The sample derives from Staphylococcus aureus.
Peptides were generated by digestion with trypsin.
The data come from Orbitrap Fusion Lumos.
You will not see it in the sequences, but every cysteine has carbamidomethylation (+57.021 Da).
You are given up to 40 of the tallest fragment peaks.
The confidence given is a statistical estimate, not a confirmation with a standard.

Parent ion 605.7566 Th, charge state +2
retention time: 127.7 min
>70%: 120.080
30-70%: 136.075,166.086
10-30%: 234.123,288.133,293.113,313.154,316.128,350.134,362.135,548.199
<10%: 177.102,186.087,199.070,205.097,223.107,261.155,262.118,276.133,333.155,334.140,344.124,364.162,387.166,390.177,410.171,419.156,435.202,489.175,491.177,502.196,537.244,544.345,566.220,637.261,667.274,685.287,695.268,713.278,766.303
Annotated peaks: y1 = 166.086 | y2 = 313.154 | b5 = 566.220 | b6 = 713.278 | y3-NH3 = 410.171 | y6-NH3 = 685.287 | b2-H2O = 199.070 | b3-H2O = 362.135 | b4-H2O = 491.177 | b5-H2O = 548.199 | b6-H2O = 695.268 | b7-H2O = 766.303 | int GF-CO = 177.102 | int AN = 186.087 | int GF = 205.097 | int NF-CO = 234.123 | int NF = 262.118 | int GFA = 276.133 | int YE = 293.113 | int EGF-H2O = 316.128 | int FAN = 333.155 | int EGF = 334.140 | int YEG = 350.134 | int GFAN = 390.177 | imm F = 120.080 | imm Y = 136.075
Top candidate: ESYEGFANFF (90%)
Mods: none
Elemental formula: C58H71N11O18
Cleavages seen: 4 of 9
Organism: Staphylococcus aureus
Observed mass: 1209.499 Da
Order taken from the database: E1-G5, A7-N8